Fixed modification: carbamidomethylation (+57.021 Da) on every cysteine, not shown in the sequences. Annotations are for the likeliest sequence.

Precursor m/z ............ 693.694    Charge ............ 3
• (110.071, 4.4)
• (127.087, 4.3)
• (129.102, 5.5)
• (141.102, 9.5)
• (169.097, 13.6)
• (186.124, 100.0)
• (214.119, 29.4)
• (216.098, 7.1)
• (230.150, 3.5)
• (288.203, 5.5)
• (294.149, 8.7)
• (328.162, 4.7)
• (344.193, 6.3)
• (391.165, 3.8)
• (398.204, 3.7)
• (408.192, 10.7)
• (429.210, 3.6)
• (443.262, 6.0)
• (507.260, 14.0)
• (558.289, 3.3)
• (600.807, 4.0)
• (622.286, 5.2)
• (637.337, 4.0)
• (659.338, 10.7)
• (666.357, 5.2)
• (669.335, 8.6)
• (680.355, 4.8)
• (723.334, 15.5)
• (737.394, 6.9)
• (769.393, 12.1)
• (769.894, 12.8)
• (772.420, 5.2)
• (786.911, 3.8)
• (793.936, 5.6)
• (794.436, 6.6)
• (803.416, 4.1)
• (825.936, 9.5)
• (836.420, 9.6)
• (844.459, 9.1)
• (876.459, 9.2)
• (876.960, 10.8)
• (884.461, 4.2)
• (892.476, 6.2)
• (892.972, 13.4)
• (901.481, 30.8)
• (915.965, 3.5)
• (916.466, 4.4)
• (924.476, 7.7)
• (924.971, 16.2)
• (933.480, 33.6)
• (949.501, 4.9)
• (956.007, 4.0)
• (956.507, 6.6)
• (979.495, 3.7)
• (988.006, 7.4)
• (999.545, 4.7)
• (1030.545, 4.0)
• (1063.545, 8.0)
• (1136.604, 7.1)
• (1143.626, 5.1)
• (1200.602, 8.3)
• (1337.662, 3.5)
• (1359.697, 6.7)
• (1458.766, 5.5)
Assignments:
mz,ion
294.149,y_2
408.192,y_3
507.260,y_4
622.286,y_5
723.334,y_6
836.420,y_7
949.501,y_8
1063.545,y_9
1200.602,y_10
600.807,y_10(2+)
1337.662,y_11
669.335,y_11(2+)
769.393,y_13(2+)
825.936,y_14(2+)
876.459,y_15(2+)
933.480,y_16(2+)
214.119,b_2
328.162,b_3
429.210,b_4
786.911,b_14(2+)
129.102,y_1-H2O
230.150,y_2-CH4SO
344.193,y_3-CH4SO
391.165,y_3-NH3
443.262,y_4-CH4SO
558.289,y_5-CH4SO
659.338,y_6-CH4SO
772.420,y_7-CH4SO
999.545,y_9-CH4SO
1136.604,y_10-CH4SO
637.337,y_11-CH4SO(2+)
737.394,y_13-CH4SO(2+)
793.936,y_14-CH4SO(2+)
844.459,y_15-CH4SO(2+)
901.481,y_16-CH4SO(2+)
924.476,y_16-H2O(2+)
924.971,y_16-NH3(2+)
884.461,b_16-H2O(2+)
186.124,a_2
216.098,int NT
110.071,immonium H
769.894,y_13(2+) isotope
794.436,y_14-CH4SO(2+) isotope
876.960,y_15(2+) isotope
Leading candidate: NVNTLSLHHNLLTDVNM[+15.9949]K (confidence 99%)
Calculated monoisotopic mass: 2078.0579 Da
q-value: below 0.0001
Measured neutral mass: 2078.060 Da
Residues the ladder does not order: N1-V2, S6-L7, M17-K18

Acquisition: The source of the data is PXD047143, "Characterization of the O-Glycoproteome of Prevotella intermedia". Taxon: Prevotella intermedia ATCC 25611 = DSM 20706. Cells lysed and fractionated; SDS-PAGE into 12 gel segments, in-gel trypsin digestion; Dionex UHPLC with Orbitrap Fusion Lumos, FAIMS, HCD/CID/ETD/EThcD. Sample details: strain: ATCC 25611. The digesting enzyme was trypsin. Source instrument: Orbitrap Fusion Lumos.